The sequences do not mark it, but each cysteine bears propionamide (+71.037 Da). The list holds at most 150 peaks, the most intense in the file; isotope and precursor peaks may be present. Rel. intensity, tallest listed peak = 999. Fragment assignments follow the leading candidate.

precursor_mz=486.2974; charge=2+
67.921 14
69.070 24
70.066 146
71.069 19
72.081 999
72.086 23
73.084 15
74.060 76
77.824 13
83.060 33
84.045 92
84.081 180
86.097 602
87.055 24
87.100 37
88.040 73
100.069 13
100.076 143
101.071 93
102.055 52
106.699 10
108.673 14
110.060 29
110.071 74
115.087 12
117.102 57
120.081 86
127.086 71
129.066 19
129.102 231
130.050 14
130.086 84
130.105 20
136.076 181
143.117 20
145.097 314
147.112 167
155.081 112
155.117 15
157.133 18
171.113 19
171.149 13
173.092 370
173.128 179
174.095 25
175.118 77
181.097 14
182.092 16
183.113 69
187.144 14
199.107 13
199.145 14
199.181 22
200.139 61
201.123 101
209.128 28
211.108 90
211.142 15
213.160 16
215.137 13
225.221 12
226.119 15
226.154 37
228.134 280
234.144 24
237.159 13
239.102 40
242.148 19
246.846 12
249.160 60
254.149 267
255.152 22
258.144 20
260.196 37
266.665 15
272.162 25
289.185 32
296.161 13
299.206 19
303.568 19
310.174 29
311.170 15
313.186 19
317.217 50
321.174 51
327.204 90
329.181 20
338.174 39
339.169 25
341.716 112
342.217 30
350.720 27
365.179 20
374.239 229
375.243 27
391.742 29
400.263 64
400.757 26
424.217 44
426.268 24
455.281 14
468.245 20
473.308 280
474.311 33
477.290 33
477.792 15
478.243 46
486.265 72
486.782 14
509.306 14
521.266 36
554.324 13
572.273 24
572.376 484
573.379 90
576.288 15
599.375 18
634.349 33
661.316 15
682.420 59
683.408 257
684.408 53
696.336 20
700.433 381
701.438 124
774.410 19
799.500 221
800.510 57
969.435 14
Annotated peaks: 147.112 = y1, 260.196 = y2, 317.217 = y3, 374.239 = y4, 473.308 = y5, 237.159 = y5(2+), 572.376 = y6, 700.433 = y7, 350.720 = y7(2+), 799.500 = y8, 173.092 = b2, 272.162 = b3, 129.102 = y1-H2O, 130.086 = y1-NH3, 299.206 = y3-H2O, 683.408 = y7-NH3, 391.742 = y8-NH3(2+), 155.081 = b2-H2O, 254.149 = b3-H2O, 145.097 = a2, 477.290 = prec-H2O(2+), 143.117 = internal-GL-CO, 171.113 = internal-GL, 171.149 = internal-VV-CO, 173.128 = internal-TV-CO, 183.113 = internal-TV-H2O, 199.145 = internal-VV, 200.139 = internal-VQ-CO, 201.123 = internal-TV, 228.134 = internal-VQ, 311.170 = internal-TVQ-H2O, 313.186 = internal-VVGG, 327.204 = internal-VQV, 329.181 = internal-TVQ, 426.268 = internal-VQVV, 72.081 = imm V, 74.060 = imm T, 84.045 = imm Q-NH3, 84.081 = imm K-NH3, 86.097 = imm L/I, 101.071 = imm Q, 73.084 = imm V+i, 87.100 = imm L/I+i, 130.105 = y1-H2O+i, 174.095 = b2+i, 255.152 = b3-H2O+i, 375.243 = y4+i, 474.311 = y5+i, 477.792 = prec-H2O(2+)+i, 573.379 = y6+i, 684.408 = y7-NH3+i, 701.438 = y7+i, 800.510 = y8+i
Possible peptides:
#1 ATVQVVGGLK | 0.99
Molecular formula: C43H78N12O13; Mass error: -0.9 ppm; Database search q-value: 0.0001

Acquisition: The sample analysed here came from Bos taurus. Recorded for this sample: strain: German Holstein; material: kidney cortex and medulla; medium: total mixed ration, 15% crude protein. The peptides result from digestion with trypsin. Acquired on Q Exactive HF.